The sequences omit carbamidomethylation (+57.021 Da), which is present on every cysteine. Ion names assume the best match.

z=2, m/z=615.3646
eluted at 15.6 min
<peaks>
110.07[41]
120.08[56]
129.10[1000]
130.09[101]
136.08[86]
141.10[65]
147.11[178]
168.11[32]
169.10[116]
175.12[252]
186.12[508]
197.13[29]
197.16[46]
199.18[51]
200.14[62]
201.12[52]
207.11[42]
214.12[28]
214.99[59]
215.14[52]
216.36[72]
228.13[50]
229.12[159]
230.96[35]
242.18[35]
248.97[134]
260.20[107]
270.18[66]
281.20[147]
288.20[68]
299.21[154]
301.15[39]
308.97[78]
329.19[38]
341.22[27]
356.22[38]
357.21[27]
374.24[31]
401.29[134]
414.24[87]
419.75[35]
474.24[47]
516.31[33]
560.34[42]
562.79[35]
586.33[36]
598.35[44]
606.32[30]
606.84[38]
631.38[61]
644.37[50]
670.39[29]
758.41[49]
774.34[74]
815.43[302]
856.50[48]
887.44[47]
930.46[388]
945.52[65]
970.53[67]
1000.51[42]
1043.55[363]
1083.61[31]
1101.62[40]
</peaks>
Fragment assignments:
- 147.11: y1
- 260.20: y2
- 374.24: y3
- 560.34: y5
- 631.38: y6
- 945.52: y9
- 1101.62: y11
- 186.12: b2
- 670.39: b7
- 856.50: b9
- 970.53: b10
- 1083.61: b11
- 129.10: y1-H2O
- 130.09: y1-NH3
- 242.18: y2-H2O
- 357.21: y3-NH3
- 168.11: b2-H2O
- 169.10: b2-NH3
- 419.75: b9-H2O++
- 301.15: int VSN
- 414.24: int VSNI
Proposed sequence: KGVSNIASVNIK
Confidence: 99%
Elemental formula: C53H96N16O17 | Bonds covered: 8 of 11 | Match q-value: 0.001 | Taxon: Anncaliia algerae

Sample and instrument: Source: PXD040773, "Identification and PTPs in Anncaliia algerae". Sample organism: Anncaliia algerae. The sample: material: purified polar tubes from germinated spores; extract: 2.5% SDS extract. Peptides were produced with trypsin as the protease. MS instrument: Q Exactive HF | fragmentation: HCD.